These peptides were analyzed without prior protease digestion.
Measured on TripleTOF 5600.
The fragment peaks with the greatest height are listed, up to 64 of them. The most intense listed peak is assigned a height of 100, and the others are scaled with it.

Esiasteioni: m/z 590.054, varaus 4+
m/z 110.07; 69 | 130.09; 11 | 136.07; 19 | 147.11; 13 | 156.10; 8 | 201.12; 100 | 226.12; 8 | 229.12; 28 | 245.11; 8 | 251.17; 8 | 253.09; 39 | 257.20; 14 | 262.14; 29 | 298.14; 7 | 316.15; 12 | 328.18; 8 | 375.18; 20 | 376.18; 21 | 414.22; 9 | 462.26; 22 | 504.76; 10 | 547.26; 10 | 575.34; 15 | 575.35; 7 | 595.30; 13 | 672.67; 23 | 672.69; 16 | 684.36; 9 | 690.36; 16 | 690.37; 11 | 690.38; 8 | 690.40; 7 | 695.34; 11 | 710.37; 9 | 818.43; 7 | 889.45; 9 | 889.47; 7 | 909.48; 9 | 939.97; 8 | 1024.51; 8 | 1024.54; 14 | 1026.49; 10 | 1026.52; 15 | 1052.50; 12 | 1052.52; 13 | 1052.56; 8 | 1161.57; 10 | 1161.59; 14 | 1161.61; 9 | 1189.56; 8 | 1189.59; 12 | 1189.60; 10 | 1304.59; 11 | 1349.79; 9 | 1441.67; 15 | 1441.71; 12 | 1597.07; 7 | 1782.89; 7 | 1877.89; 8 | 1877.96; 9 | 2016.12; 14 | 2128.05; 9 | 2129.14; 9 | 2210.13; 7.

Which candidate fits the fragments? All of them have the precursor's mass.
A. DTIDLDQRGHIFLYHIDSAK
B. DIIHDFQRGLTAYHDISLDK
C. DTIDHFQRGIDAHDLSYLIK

Answer: B (DIIHDFQRGLTAYHDISLDK). The matched b and y ions number 1 for A, 13 for B and 1 for C.

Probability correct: 0.99
Peak assignments: 147.11 y(1) | 262.14 y(2) | 462.26 y(4) | 575.34 y(5) | 690.37 y(6) | 414.22 y(7)++ | 939.97 y(16)++ | 672.67 y(17)+++ | 2129.14 y(18) | 710.37 y(18)+++ | 229.12 b(2) | 684.36 b(12)++ | 1782.89 b(15) | 130.09 y(1)-NH3 | 245.11 y(2)-NH3 | 504.76 b(8)-NH3++ | 1877.96 b(16)-H2O | 201.12 a(2) | 253.09 int HD | 298.14 int DIS-H2O | 316.15 int DIS | 110.07 immonium H | 136.07 immonium Y